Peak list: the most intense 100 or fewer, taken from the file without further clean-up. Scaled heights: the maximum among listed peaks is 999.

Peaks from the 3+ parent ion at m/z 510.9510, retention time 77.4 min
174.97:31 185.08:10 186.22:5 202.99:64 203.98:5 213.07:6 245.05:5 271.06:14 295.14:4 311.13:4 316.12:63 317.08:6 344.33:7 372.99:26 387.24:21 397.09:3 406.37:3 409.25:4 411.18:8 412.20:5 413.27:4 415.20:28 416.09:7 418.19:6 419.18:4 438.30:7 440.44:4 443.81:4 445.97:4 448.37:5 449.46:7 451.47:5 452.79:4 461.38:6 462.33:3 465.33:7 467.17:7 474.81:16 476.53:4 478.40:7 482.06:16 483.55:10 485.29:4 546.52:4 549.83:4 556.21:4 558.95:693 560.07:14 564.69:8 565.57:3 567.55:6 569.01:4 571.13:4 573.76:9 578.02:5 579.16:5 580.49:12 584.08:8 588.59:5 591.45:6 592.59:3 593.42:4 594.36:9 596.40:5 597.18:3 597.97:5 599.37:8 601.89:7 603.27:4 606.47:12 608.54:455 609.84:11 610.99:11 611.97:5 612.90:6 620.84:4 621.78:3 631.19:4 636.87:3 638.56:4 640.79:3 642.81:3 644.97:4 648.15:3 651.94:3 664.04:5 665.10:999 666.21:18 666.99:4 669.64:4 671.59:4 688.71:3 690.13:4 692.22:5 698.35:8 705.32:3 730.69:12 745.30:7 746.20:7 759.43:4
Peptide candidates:
1) AMIVPGSGLVKKMAE 0.90
Mods: none
Elemental formula: C67H119N17O19S2
Mass error: +0.1 ppm
Share of listed intensity explained: 82%
Backbone bonds with an ion: 3 of 14
Species: Schizosaccharomyces pombe
Measured neutral mass: 1529.831 Da
Cleavage: one end was not made by the enzyme
Annotation: y13++ (665.10) | y11++ (558.95) | y12++ (608.54) | b2 (202.99) | b3 (316.12) | a2 (174.97) | b4 (415.20) | y11+++ (372.99) | a4 (387.24) | b4 M+1 (416.09)

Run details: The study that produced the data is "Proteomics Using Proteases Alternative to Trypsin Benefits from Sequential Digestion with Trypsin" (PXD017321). Derived from Schizosaccharomyces pombe OY26. Conditions of this sample: strain: oy26; material: whole cell lysate; extract: in-gel digest with GluC. The enzyme used for digestion was Glu-C. Recorded with CID fragmentation (instrument: LTQ Orbitrap Elite). Fragment masses are of low resolution, good to about 0.5 m/z.